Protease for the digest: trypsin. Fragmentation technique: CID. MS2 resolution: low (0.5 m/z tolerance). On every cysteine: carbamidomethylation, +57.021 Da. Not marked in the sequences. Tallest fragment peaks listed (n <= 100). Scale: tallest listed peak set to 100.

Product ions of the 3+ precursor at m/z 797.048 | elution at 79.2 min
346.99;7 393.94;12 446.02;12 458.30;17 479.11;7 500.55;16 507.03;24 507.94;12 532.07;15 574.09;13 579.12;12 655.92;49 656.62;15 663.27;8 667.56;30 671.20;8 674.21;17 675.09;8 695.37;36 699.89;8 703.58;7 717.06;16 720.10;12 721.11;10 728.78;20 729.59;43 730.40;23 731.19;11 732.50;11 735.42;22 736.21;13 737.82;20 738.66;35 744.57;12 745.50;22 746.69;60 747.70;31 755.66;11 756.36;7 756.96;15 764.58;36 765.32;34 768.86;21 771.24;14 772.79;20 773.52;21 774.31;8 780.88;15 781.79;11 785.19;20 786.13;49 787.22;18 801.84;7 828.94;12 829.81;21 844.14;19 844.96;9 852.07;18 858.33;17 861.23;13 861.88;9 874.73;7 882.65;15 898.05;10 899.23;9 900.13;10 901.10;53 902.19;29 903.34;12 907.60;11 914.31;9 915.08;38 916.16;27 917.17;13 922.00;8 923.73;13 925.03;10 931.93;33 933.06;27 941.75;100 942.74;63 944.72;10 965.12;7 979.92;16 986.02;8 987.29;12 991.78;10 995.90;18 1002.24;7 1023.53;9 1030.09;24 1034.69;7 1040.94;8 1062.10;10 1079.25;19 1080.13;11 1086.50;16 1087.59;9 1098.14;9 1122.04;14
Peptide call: YDDLPEQAFYM[+15.9949]VGGIDEVIAK
Estimated confidence: 95%
Modifications: oxidation on M11 | Formula: C108H161N23O36S | Theoretical neutral mass: 2388.1195 Da | Cleavages seen: 11 of 20 | Neutral mass: 2388.122 Da | Stretches of unproven order: Y1-L4, P5-E6, D16-K21
Fragment annotation: [(393.94, "b3 or y7 2+"), (500.55, "y10 2+"), (507.03, "b4"), (574.09, "y11 2+"), (655.92, "y12 2+"), (674.21, "y6"), (675.09, "y6 isotope"), (695.37, "b11 2+"), (729.59, "y13 2+"), (744.57, "b12 2+"), (764.58, "y14 2+"), (801.84, "b14 2+"), (828.94, "y15 2+"), (844.14, "y8"), (844.96, "y8 isotope"), (858.33, "b15 2+"), (901.10, "y9"), (902.19, "y9 isotope"), (931.93, "b8"), (941.75, "y17 2+"), (1079.25, "b9"), (1080.13, "b9 isotope")]